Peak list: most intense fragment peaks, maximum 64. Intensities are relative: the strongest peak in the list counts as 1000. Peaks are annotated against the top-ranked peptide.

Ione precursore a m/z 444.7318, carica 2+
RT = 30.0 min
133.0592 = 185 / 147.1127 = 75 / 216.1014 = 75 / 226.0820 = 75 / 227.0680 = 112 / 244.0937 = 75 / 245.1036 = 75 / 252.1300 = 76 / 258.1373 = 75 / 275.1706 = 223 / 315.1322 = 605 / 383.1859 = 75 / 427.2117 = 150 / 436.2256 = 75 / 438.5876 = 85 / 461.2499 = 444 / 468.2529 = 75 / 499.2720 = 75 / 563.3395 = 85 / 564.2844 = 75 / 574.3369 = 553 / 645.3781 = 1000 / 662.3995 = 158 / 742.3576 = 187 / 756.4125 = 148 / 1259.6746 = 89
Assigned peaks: [(147.1127, "y1"), (275.1706, "y2"), (461.2499, "y3"), (574.3369, "y4"), (645.3781, "y5"), (244.0937, "b2"), (315.1322, "b3"), (742.3576, "b6"), (756.4125, "y6-NH3"), (226.0820, "b2-H2O"), (227.0680, "b2-NH3"), (216.1014, "a2"), (436.2256, "parent-NH3++"), (499.2720, "int QALW")]
Sequence: DQALWQK
ID confidence: 99%
Mods: none
Chemical formula: C40H61N11O12
Calculated mass: 887.4501 Da
Error: -1.2 ppm
Share of listed intensity explained: 76%
Bonds covered: 5 of 6
Protein: Ectonucleoside triphosphate diphosphohydrolase 1 (Entpd1, P55772)
Location: 258-264
Order not fixed by the main ion series: D1-Q2

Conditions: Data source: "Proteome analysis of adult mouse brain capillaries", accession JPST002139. The origin of the sample is Mus musculus. The study sets up a method to isolate brain capillaries from a single mouse brain for proteomic analysis of the blood-brain barrier. This deposit holds the adult mouse data: brain capillary fractions and whole brain lysates, later compared with neonatal capillary fractions. Sample conditions: time: adult. Proteolysis: trypsin. Note that the instrument was TripleTOF 5600.